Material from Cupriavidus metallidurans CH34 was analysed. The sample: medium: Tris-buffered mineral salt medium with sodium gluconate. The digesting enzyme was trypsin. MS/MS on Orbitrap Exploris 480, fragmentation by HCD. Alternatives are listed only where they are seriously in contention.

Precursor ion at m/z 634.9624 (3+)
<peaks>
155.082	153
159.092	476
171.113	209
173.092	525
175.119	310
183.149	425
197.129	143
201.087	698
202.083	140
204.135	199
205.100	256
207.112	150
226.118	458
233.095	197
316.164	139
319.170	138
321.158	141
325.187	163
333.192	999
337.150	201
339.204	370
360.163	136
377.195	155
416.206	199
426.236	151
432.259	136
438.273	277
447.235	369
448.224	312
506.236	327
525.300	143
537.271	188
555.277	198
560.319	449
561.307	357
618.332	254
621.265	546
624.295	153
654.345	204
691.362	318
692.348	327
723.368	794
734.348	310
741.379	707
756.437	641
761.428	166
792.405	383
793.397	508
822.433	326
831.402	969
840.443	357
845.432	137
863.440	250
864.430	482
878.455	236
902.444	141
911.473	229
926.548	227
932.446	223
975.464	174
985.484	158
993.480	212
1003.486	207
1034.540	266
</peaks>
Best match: SGGYMGISFATPIDEAMR
Conf.: 99%
PTMs: none
Monoisotopic mass: 1901.8652 Da
Error: +0.1 ppm
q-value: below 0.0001
Species: Cupriavidus metallidurans
Order not fixed by the main ion series: S1-G3, Y4-F9, A16-M17
Explained peaks:
831.40: y7
621.27: y5
506.24: y4
734.35: y6
175.12: y1
932.45: y8
1003.49: y9
416.21: y7^2
985.48: y9-H2O
377.20: y3
202.08: b3
Probable second peptide in the scan: VPQLSESVAEATMLNWK, charge 3, m/z 634.99; its peaks: b2 197.13, b3 325.19, y2 333.19, b4 438.27, y3 447.24, b5 525.30, y4 560.32, b6 654.35, y5 691.36, b7 741.38, y6 792.41, b8 840.44, y7 863.44